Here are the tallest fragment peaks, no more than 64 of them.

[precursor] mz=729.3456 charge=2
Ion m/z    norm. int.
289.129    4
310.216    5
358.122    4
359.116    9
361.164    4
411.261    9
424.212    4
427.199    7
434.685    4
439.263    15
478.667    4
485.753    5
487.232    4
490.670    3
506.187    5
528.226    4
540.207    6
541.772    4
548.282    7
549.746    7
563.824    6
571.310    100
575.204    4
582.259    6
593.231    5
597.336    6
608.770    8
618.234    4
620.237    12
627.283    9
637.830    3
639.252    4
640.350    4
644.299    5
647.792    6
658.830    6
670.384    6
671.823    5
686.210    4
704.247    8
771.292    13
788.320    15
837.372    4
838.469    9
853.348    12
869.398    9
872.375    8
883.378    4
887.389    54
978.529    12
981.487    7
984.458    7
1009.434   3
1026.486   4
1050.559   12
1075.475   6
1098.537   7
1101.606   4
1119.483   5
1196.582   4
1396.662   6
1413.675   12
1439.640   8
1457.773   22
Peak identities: 571.310 -> y5+; 670.384 -> y6+ +V; 838.469 -> y8+ +PA; 359.116 -> b3+ +DQD; 506.187 -> b4+ +F; 620.237 -> b5+ +N; 788.320 -> b7+ +PA; 887.389 -> b8+ +V; 984.458 -> b9+ +P; 1196.582 -> b11+ +LV; 771.292 -> b7-NH3+
Proposed peptide: DQDFNPAVPLVEN
How sure: 99%
Precursor error: -4.6 ppm | Explained intensity: 41% | Termini: one end was not made by the enzyme

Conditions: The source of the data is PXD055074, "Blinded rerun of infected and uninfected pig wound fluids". Source species: Sus scrofa domesticus. The sample: material: wound fluid from dressing; time: 24 hours post infection (day 1); extract: endogenous peptides (30 kDa filtrate). The proteins had been digested by trypsin. Acquired on timsTOF HT.